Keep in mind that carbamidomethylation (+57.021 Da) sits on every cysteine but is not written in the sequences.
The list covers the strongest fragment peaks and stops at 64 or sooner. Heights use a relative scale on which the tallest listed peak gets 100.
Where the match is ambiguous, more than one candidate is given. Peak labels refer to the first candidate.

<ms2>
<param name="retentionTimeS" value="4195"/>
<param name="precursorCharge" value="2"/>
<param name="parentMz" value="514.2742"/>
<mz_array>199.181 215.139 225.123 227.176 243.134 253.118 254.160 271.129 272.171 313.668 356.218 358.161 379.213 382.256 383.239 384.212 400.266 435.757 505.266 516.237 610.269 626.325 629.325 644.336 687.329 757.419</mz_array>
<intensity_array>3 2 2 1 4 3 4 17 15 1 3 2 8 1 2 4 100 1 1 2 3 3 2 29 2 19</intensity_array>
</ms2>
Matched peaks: y3 +PRK 400.266, y5 +ED 644.336, y6 +I 757.419, y6++ 379.213, y7++ +L 435.757, b2 +[Formyl]-EL 271.129, b3 +I 384.212, y3-H2O 382.256, y3-NH3 383.239, y5-H2O 626.325, y5-H2O++ 313.668, b2-H2O 253.118, b5-H2O 610.269, a2 243.134, a3 356.218, precursor-H2O++ 505.266, int LI-CO 199.181, int LI 227.176, int PR 254.160, int IED 358.161
Rank 1: [Formyl]-ELIEDPRK 85% / none of these 15%
Chemical formula: C44H74N12O16; Calculated mass: 1026.5346 Da; Mass error: -0.7 ppm; Explained intensity: 90%; From protein: Dihydrolipoyllysine-residue succinyltransferase component of 2-oxoglutarate dehydrogenase complex, mitochondrial (KGD2, P19262); Organism: Saccharomyces cerevisiae; Measured neutral mass: 1026.534 Da; Residues whose order the peaks leave open: E4-D5, P6-K8

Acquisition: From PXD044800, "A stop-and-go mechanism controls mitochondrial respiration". Species: Saccharomyces cerevisiae. Digest: trypsin. Instrument | Orbitrap Exploris 480.